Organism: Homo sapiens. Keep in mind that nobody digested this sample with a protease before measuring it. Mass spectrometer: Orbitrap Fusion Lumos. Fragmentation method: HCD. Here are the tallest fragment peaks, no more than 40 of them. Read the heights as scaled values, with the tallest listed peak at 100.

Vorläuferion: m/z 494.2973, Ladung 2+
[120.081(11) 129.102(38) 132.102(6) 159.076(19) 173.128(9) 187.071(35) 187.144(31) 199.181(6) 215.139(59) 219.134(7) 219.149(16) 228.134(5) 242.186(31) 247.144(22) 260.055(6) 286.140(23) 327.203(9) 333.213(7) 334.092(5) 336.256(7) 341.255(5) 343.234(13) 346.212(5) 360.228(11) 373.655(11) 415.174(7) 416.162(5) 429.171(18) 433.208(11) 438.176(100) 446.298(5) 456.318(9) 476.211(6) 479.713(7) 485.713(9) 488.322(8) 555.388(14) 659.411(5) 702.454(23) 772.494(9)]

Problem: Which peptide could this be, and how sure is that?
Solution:
1. DAVFVLKPV (prob. 0.99)

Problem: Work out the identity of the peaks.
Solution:
- 215.139: y2
- 187.071: b2
- 286.140: b3
- 702.454: y6
- 159.076: a2
- 555.388: y5
- 343.234: y3
- 360.228: internal-FVL
- 433.208: b4
- 120.081: Imm-F
- 456.318: y4
- 488.322: internal-FVLK
- 346.212: internal-VFV
- 341.255: internal-VLK
Probably co-isolated: TLLNVIKSV/2 at m/z 493.82, with y3 333.213, y4 446.298, y6 659.411, y7 772.494